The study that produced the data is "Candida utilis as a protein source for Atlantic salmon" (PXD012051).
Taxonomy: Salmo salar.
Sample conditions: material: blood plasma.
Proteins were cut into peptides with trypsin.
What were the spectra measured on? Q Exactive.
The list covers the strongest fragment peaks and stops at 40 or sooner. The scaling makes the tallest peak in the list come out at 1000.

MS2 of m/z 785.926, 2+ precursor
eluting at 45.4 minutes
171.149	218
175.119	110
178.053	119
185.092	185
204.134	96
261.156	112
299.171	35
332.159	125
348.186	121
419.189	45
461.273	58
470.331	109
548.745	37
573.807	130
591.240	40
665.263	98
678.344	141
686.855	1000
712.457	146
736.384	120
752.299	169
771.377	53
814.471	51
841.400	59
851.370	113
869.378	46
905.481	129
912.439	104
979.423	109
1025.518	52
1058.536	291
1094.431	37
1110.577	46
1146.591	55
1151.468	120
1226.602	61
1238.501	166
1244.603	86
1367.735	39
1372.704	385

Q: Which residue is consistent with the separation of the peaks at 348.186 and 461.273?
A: That is a gap of 113.087, so it matches leucine or isoleucine (L/I) (residue mass 113.084).

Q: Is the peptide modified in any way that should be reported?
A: No reportable modification.

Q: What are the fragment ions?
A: a2 171.149; y2 204.134; y3 261.156; y4 348.186; y5 461.273; y11^2+ 573.807; y13-NH3^2+ 678.344; y13^2+ 686.855; y14^2+ 736.384; b10 1110.577; y13 1372.704

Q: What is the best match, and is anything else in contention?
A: VVPEGIRTEELSGGK
Confidence in the match: 0.99